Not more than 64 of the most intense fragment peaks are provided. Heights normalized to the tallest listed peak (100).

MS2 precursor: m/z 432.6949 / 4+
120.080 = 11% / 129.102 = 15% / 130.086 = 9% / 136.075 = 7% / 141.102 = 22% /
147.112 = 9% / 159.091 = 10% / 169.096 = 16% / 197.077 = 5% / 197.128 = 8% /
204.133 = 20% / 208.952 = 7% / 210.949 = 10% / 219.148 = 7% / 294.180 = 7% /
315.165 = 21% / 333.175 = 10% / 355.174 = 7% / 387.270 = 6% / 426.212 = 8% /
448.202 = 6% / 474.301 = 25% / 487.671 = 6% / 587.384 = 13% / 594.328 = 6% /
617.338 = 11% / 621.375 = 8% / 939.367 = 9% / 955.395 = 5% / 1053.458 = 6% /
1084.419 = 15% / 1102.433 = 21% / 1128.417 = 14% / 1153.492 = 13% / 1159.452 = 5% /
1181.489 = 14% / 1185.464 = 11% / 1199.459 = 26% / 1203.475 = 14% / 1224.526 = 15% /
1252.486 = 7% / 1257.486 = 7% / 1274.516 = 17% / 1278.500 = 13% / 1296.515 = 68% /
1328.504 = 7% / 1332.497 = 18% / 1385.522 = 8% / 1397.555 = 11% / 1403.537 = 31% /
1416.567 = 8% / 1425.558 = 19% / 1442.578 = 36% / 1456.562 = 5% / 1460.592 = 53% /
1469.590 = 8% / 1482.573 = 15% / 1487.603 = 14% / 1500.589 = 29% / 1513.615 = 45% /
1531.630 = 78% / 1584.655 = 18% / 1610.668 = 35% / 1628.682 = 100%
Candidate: VPAWATYVQPEDEGK with a calcium ion in place of two protons (+37.947 Da); the site is not settled, very likely, 90%
What each peak is:
m/z 129.10: y1-H2O
m/z 130.09: y1-NH3
m/z 136.08: imm Y
m/z 141.10: internal-PA-CO
m/z 147.11: y1
m/z 159.09: imm W
m/z 169.10: internal-PA
m/z 197.13: b2
m/z 204.13: y2
m/z 315.17: y3-H2O
m/z 333.18: y3
m/z 355.17: internal-PAW
m/z 426.21: internal-PAWA
m/z 448.20: y4
m/z 939.37: y8
m/z 1084.42: y9-H2O
m/z 1102.43: y9
m/z 1185.46: y10-H2O
m/z 1203.48: y10
m/z 1257.49: y11-NH3
m/z 1274.52: y11
m/z 1442.58: y12-H2O
m/z 1460.59: y12
m/z 1513.62: y13-H2O
m/z 1531.63: y13
m/z 1610.67: y14-H2O
m/z 1628.68: y14

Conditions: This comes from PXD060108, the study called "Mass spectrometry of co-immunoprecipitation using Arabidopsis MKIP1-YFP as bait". Sample species: Arabidopsis thaliana. The digest was prepared with trypsin. What were the spectra measured on? Q Exactive. Fragment m/z values are singly charged equivalents where a charge could be assigned, and as recorded otherwise.